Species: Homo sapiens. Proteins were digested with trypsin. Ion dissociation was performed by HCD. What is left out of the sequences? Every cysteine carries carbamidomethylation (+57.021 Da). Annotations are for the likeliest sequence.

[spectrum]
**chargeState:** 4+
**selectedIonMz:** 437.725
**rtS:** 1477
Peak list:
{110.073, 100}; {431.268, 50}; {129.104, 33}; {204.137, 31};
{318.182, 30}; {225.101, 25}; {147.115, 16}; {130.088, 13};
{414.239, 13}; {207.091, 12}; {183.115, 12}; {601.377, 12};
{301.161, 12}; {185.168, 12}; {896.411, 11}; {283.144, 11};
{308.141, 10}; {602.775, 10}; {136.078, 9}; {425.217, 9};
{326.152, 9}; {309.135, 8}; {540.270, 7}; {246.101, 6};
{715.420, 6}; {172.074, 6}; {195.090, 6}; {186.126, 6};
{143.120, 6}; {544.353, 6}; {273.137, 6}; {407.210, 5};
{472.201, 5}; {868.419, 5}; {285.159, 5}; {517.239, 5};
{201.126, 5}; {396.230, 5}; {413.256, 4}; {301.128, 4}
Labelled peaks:
110.073: immonium H
129.104: y1-H2O+
130.088: y1-NH3+
136.078: immonium Y
147.115: y1+
172.074: NG internal
183.115: TV-H2O internal
186.126: y2-H2O+
195.090: GH internal
201.126: TV internal
204.137: y2+
207.091: b2-H2O+
225.101: b2+
285.159: NGI internal
308.141: b3-H2O+
309.135: NGH internal
318.182: y3+
326.152: b3+
407.210: b4-H2O+
413.256: y4-H2O+
414.239: y4-NH3+
425.217: b4+
431.268: y4+
472.201: NGHY internal
517.239: b9++
544.353: y5+
601.377: y6+
602.775: b11++
715.420: y7+
868.419: a8+
896.411: b8+
Rank 1: HSTVNGHYHNGILNGK (0.99)
Modifications: none
Share of listed intensity explained: 87%
Protein match: 2-hydroxyacylsphingosine 1-beta-galactosyltransferase (UGT8, Q16880)
Location: 512-527
Neutral mass: 1746.871 Da